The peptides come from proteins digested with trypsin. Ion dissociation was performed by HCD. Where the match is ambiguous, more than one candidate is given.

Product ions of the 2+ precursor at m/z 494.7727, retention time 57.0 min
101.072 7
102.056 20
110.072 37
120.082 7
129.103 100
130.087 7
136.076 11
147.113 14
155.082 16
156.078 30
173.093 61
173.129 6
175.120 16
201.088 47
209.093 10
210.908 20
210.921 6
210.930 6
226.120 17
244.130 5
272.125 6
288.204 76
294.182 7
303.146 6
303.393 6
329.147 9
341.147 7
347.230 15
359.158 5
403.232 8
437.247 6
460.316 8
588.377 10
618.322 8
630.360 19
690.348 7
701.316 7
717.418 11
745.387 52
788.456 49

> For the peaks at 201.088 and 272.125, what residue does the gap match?
A gap of 71.037 fits alanine (A), residue mass 71.037.

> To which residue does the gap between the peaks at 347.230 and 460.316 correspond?
They sit 113.086 apart, and that matches leucine or isoleucine (L/I) (residue mass 113.084).

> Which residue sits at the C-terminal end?
Lysine (K).

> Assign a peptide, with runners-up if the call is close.
* AEAEQITVK (0.99)

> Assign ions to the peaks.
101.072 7 imm(Q)
102.056 20 imm(E)
110.072 37 ?
120.082 7 ?
129.103 100 y1-18
130.087 7 y1-17
136.076 11 ?
147.113 14 y1
155.082 16 ?
156.078 30 ?
173.093 61 a2
173.129 6 ?
175.120 16 ?
201.088 47 b2
209.093 10 ?
210.908 20 ?
210.921 6 ?
210.930 6 ?
226.120 17 ?
244.130 5 a3
272.125 6 b3
288.204 76 ?
294.182 7 ?
303.146 6 ?
303.393 6 ?
329.147 9 internal AEQ
341.147 7 ?
347.230 15 y3
359.158 5 ?
403.232 8 ?
437.247 6 ?
460.316 8 y4
588.377 10 y5
618.322 8 ?
630.360 19 ?
690.348 7 ?
701.316 7 ?
717.418 11 y6
745.387 52 ?
788.456 49 y7
Another precursor seems to contribute: DKDNLDLR (2+, m/z 494.75): 175.120 [y1]; 288.204 [y2]; 359.158 [b3]; 403.232 [y3]; 630.360 [y5]; 701.316 [b6]; 745.387 [y6]